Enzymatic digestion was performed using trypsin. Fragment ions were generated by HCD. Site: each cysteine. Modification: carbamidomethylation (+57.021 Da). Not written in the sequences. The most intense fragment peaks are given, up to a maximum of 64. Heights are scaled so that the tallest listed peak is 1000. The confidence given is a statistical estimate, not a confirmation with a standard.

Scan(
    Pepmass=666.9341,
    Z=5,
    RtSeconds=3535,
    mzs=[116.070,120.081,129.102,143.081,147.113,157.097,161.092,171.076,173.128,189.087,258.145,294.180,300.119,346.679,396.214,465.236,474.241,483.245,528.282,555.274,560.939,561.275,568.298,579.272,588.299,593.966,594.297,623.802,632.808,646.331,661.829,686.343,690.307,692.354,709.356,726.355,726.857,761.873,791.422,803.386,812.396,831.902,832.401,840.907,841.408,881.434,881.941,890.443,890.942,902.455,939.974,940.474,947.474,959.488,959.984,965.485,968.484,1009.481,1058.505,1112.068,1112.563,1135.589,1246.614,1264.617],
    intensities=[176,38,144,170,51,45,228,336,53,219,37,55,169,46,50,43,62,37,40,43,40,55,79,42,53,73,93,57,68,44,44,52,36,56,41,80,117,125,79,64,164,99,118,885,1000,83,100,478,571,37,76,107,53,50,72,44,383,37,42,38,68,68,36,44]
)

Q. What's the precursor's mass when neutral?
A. Taking the proton mass 1.00728 off the m/z and then multiplying by 5 gives 3329.634 Da.

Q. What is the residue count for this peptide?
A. Peptide length = 31 residues.

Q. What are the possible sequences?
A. STEPCAHLLVSSIGVVGTAEQNRTHSASFFK
How sure: high
Runners-up: none close

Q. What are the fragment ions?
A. imm. F at 120.081 | y1-H2O at 129.102 | y1 at 147.113 | internal GV at 157.097 | a2 at 161.092 | b2-H2O at 171.076 | b2 at 189.087 | internal SIG at 258.145 | y2 at 294.180 | b3-H2O at 300.119 | y4 at 528.282 | y15+++ at 560.939 | y15+++ isotope at 561.275 | internal PCAHL at 579.272 | y16+++ at 593.966 | y16+++ isotope at 594.297 | b12-H2O++ at 632.808 | y11++ at 661.829 | y6 at 686.343 | internal PCAHLL at 692.354 | y12++ at 726.355 | b14++ at 726.857 | y13++ at 761.873 | y14-H2O++ at 803.386 | y14++ at 812.396 | y15-H2O++ at 831.902 | y15-NH3++ at 832.401 | y15++ at 840.907 | y15++ isotope at 841.408 | y16-H2O++ at 881.434 | y16-H2O++ isotope at 881.941 | y16++ at 890.443 | y16++ isotope at 890.942 | y17++ at 939.974 | b19++ at 940.474 | y18-H2O++ at 959.488 | y18-H2O++ isotope at 959.984 | y18++ at 968.484 | b9 at 1009.481 | y21++ at 1112.068 | y21++ isotope at 1112.563

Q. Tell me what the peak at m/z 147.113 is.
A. m/z: 147.113 | Ion: y1 | Description: the last residue (K), charge 1+